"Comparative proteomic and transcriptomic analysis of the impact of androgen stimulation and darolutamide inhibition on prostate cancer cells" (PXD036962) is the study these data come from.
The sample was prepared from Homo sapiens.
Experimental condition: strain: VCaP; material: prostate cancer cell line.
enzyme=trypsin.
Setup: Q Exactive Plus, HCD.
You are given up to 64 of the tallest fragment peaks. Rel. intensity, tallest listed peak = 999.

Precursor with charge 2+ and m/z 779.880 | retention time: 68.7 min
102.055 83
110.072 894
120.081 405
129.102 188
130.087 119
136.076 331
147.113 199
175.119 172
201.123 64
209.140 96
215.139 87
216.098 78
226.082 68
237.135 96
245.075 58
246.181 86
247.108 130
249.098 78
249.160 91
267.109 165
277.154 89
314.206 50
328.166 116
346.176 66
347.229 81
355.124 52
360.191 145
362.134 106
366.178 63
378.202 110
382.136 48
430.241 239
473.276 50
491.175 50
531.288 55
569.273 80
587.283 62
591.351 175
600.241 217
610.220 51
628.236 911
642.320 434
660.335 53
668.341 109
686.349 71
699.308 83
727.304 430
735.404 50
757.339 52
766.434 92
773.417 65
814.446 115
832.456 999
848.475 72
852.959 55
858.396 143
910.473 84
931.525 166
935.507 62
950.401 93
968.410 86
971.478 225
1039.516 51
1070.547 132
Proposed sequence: [+27.9949]-FADEHVPGSPFTVK (prob. 85%)
PTMs: formylation on the N-terminus
Molecular formula: C72H103N17O22
Calculated monoisotopic mass: 1557.7464 Da
Intensity explained: 66%
Peak labels: 147.113 -> y1, 246.181 -> y2, 347.229 -> y3, 591.351 -> y5, 735.404 -> y7, 832.456 -> y8, 931.525 -> y9, 247.108 -> b2, 362.134 -> b3, 491.175 -> b4, 628.236 -> b5, 727.304 -> b6, 968.410 -> b9, 129.102 -> y1-H2O, 130.087 -> y1-NH3, 814.446 -> y8-H2O, 610.220 -> b5-H2O, 950.401 -> b9-H2O, 600.241 -> a5, 699.308 -> a6, 201.123 -> int. TV, 209.140 -> int. HV-CO, 237.135 -> int. HV, 245.075 -> int. DE, 249.098 -> int. EH-H2O, 267.109 -> int. EH, 328.166 -> int. PFT-H2O, 346.176 -> int. PFT, 366.178 -> int. EHV, 382.136 -> int. DEH, 587.283 -> int. PGSPFT, 102.055 -> E immonium, 110.072 -> H immonium, 120.081 -> F immonium